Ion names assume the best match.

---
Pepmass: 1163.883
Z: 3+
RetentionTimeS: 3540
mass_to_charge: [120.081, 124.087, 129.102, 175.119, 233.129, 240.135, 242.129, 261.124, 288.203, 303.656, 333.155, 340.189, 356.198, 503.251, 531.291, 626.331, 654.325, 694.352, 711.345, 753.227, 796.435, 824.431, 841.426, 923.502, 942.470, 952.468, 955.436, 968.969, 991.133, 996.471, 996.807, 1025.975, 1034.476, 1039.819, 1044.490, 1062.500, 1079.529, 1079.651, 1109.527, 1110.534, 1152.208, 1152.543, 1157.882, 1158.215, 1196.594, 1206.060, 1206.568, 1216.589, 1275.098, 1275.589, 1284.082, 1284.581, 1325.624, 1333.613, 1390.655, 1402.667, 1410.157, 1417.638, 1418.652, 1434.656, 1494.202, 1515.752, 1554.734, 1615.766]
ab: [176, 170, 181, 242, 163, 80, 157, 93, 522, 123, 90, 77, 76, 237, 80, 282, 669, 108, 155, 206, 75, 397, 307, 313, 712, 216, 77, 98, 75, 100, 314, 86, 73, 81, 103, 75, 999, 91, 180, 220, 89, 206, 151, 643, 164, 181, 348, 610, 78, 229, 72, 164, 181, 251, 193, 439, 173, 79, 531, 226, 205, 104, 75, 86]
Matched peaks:
mz,ion
120.081,F immonium
175.119,y1
288.203,y2
531.291,y4
694.352,y5
841.426,y6
942.470,y7
1044.490,b17^2
1062.500,y8-NH3
1079.529,y8
1109.527,y26^3
1157.882,precursor-H2O^3
1158.215,precursor-NH3^3
1206.060,b19^2
1206.568,b19^2 M+1
1216.589,y9
1402.667,y10
1515.752,y11
Likeliest peptide: YLIEHGIVDNWDDM(+15.99)EKIWHHTFYNELR, 0.85
Mods: oxidation on M14 | Chemical formula: C160H225N41O46S | Cleavages seen: 11 of 26 | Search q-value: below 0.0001 | Source protein: Actin-1 (ZEAMMB73_Zm00001d019396, A0A1R3QGB5) | Species: Zea mays | Neutral mass: 3488.627 Da | Order taken from the database: L2-K16, N24-E25

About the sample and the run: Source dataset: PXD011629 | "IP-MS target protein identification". Monoclonal antibodies were used to immunoprecipitate their target proteins from cell culture extracts, maize or zebrafish tissue lysates. The specific bands, identified by comparison with a negative antibody control on SDS-PAGE and Western blot, were excised and analysed by LC-MS/MS to identify the antigen. Sample conditions: material: SDS-PAGE gel band of immunoprecipitate; treatment: immunoprecipitation with monoclonal antibody; extract: antibody pull-down, in-gel digest. The proteins had been digested by trypsin. Fragmentation was carried out by HCD.